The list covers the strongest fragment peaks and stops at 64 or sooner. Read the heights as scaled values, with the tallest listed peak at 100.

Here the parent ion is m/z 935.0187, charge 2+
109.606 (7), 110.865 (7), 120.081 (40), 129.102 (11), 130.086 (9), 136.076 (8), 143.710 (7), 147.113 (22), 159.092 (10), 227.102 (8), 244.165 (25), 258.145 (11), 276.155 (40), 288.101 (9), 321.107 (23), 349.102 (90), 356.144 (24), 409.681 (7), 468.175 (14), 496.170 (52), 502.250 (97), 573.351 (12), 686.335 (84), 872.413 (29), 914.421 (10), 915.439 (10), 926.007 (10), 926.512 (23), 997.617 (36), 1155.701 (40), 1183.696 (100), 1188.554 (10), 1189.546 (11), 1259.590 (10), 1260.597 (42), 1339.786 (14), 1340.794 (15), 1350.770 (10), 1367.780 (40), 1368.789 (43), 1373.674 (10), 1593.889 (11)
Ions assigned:
147.113 y1
276.155 y2
502.250 y4
686.335 y6
872.413 y7
573.351 b5
997.617 b9
1183.696 b10
1367.780 b12
1593.889 b14
130.086 y1-NH3
258.145 y2-H2O
129.102 a2
1155.701 a10
1339.786 a12
926.007 precursor-H2O++
227.102 int PE
356.144 int PEE
120.081 imm F
159.092 imm W
1340.794 a12 isotope
1368.789 b12 isotope
Match: VGLFRPITLWPSPEEK - 0.90
Molecular formula: C89H137N21O23
Calculated monoisotopic mass: 1868.0196 Da
Bonds covered: 6 of 15
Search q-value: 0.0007
Protein: OorA subunit of 2-oxoglutarate:acceptor oxidoreductase (NAMH_1228, B9L5I3)
Neutral mass: 1868.023 Da
Order not shown by the fragments: V1-R5, P6-L9, P11-S12, P13-E14

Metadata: Species of origin: Nautilia sp. PV-1. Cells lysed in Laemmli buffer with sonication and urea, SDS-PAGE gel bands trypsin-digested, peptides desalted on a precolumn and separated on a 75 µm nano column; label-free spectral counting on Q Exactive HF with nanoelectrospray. Recorded for this sample: strain: PV-1; material: cells; genome: NZ_CP026530. The sample was digested using trypsin. Which instrument? Q Exactive HF.